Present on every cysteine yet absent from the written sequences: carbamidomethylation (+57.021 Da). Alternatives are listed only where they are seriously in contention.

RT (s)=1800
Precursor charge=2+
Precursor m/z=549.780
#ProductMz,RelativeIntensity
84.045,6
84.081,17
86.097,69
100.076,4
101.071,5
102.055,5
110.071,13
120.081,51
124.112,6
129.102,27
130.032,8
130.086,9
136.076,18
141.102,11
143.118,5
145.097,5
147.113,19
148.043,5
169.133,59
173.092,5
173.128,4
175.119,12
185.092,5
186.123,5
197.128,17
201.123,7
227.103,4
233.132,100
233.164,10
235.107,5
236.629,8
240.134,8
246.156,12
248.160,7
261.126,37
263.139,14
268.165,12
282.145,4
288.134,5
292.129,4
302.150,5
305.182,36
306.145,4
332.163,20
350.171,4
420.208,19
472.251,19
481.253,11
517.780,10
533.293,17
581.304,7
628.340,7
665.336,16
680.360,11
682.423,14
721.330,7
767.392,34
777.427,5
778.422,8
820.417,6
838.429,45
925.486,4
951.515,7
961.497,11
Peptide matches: unidentified
Precursor neutral mass: 1097.545 Da

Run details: Digestion protease: trypsin. Run on Q Exactive, fragmented with HCD.